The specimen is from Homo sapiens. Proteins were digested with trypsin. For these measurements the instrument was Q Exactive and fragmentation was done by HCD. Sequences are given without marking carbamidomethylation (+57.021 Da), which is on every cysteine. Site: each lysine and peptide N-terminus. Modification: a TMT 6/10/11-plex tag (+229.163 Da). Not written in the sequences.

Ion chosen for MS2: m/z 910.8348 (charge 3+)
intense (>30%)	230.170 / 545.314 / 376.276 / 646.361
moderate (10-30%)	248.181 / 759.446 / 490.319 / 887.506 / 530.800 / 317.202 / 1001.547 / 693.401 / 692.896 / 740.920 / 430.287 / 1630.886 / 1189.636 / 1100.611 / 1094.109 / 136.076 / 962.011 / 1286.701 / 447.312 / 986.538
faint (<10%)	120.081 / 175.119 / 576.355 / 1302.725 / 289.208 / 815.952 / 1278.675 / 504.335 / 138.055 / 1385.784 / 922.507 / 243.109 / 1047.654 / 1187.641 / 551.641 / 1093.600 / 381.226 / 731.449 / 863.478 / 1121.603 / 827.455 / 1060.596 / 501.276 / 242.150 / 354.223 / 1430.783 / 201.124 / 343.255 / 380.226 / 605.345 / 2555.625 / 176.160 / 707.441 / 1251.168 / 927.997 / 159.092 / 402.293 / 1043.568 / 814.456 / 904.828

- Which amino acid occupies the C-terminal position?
  K = lysine.

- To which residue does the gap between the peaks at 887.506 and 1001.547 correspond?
  The interval measures 114.041 and matches asparagine (N), residue mass 114.043.

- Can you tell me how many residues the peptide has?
  Residue count: 20.

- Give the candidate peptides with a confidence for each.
  SLDTLQNVSLQLEGLERDNK
Estimated confidence: 99%
Alternative assignments: n/a

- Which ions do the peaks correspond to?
    230.170 intact tag
  545.314 b(3)
  376.276 y(1)
  646.361 b(4)
  759.446 b(5)
  490.319 y(2)
  887.506 b(6)
  530.800 y(7)++
  317.202 b(1)
  1001.547 b(7)
  430.287 b(2)
  1630.886 y(12)
  1189.636 y(8)
  1100.611 b(8)
  1094.109 y(17)++ M+1
  986.538 y(15)++
  1302.725 y(9)
  289.208 a(1)
  815.952 y(12)++
  922.507 y(14)++
  243.109 internal QN
  1187.641 b(9)
  1093.600 y(17)++
  381.226 y(4)++
  731.449 a(5)
  1060.596 y(7)
  242.150 internal LQ
  1430.783 y(10)
  201.124 internal SL
  605.345 y(3)
  402.293 a(2)
  1043.568 y(7)-NH3
  904.828 precursor-H2O+++

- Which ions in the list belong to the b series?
  b1, b2, b3, b4, b5, b6, b7, b8 and b9.